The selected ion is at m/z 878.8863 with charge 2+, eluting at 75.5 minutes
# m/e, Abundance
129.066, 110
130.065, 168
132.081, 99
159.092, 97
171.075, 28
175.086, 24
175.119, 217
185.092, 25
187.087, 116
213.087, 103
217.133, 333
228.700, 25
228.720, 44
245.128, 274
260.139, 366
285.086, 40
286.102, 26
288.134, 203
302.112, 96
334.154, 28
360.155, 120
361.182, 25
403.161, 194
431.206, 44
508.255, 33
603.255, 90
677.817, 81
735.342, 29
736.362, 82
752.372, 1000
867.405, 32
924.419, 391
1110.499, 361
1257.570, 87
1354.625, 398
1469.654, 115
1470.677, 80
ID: TWDPFWGDPFFADR
Posterior probability: 0.90
Mods: none; Calculated mass: 1755.7682 Da; Bond coverage: 10 of 13; Species: Caulobacter vibrioides; Neutral mass: 1755.758 Da; Residues the ladder does not order: T1-W2, P9-F10, A12-D13
Peak identities:
- 159.092: imm(W)
- 175.119: y_1
- 185.092: internal DP-CO
- 213.087: internal DP
- 217.133: internal PF-CO
- 245.128: internal PF
- 260.139: a_2
- 288.134: b_2
- 302.112: internal WD
- 334.154: internal FW
- 360.155: internal DPF
- 361.182: y_3
- 403.161: b_3
- 431.206: internal PFW
- 508.255: y_4
- 603.255: internal PFWGD
- 677.817: y_11 2+
- 752.372: y_6
- 867.405: y_7
- 924.419: y_8
- 1110.499: y_9
- 1257.570: y_10
- 1354.625: y_11
- 1469.654: y_12

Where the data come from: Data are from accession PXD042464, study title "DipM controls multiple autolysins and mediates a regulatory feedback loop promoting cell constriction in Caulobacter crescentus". Source species: Caulobacter vibrioides. Experimental condition: strain: NA1000 derivative; material: cells; extract: anti-FLAG co-immunoprecipitation after formaldehyde crosslinking. The proteins were cleaved with trypsin. The spectra come from Q Exactive Plus, and fragmentation was by HCD.